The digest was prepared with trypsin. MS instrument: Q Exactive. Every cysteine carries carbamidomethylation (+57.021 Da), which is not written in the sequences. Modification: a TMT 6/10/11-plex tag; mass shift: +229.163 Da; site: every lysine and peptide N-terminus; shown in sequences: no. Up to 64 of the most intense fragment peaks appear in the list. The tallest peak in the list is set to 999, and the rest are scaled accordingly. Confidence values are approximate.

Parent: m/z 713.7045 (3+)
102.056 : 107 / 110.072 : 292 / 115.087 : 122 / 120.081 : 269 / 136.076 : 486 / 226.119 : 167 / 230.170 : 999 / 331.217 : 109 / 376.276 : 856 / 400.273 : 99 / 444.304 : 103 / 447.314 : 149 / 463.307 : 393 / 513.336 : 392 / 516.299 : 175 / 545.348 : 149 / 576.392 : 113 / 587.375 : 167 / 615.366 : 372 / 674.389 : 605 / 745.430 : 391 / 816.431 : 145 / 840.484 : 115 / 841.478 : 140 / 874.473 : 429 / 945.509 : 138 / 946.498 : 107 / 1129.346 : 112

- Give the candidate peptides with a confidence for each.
  TLTEAEAQDFYQHK, 99%

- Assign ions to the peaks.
  y(1) = 376.28 | y(2) = 513.34 | b(1) = 331.22 | b(2) = 444.30 | b(3) = 545.35 | b(4) = 674.39 | b(5) = 745.43 | b(6) = 874.47 | b(7) = 945.51 | imm E = 102.06 | imm H = 110.07 | imm F = 120.08 | imm Y = 136.08 | cleaved tag = 230.17

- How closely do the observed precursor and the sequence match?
  The deviation from the calculated m/z of 713.7089 is -6.2 ppm.

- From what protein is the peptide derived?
  Thioredoxin domain-containing protein 6-like isoform X1 (LOC141376229, A0AC58GI63), residues 197 to 210 (other genes whose proteins hold it: 1).